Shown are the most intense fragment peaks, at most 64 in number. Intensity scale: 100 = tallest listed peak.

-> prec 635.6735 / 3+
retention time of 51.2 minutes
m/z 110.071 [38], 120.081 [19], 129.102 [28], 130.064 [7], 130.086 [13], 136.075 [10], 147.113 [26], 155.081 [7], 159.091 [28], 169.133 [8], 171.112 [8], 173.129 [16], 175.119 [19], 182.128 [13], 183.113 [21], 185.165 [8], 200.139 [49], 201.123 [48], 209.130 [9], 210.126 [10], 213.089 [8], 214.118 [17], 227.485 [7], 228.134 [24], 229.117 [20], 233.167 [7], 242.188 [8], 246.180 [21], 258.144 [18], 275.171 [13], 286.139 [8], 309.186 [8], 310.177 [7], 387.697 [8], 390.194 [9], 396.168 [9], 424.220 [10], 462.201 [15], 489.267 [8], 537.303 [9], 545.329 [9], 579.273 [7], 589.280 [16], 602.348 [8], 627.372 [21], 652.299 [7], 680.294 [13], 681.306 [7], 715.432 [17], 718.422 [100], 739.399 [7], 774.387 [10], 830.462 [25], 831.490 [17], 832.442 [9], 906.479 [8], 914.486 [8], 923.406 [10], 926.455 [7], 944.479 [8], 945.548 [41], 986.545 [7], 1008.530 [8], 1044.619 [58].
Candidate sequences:
1. GHLHSLETSIDGILADVK (90%)
Mods: none
Elemental formula: C83H137N23O28
Share of listed intensity explained: 19%
Cleavages seen: 6 of 17
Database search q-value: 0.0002
Source protein: Laminin subunit gamma-2 (LAMC2, A0AAA9ST58)
Location: 1152-1169
Order not fixed by the main ion series: G1-E7, T8-I10, G12-I13, L14-D16
Annotated peaks: 110.071 is imm(H), 129.102 is y1-H2O, 147.113 is y1, 830.462 is y8, 246.180 is y2, 715.432 is y7, 130.086 is y1-NH3, 774.387 is b7, 545.329 is y5, 387.697 is b7++

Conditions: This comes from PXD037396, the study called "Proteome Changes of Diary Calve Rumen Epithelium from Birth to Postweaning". Taxonomy: Bos taurus. The study follows how the rumen epithelium of dairy calves changes in protein make-up from birth to after weaning. Male Holstein calves were sampled at day 0, 30, 60 and 90 of age, five per age. Their rumen epithelium was profiled by label-free shotgun proteomics. Sample details: strain: Holstein; material: rumen epithelium. Proteins were proteolysed with trypsin. Instrument: Q Exactive HF, HCD.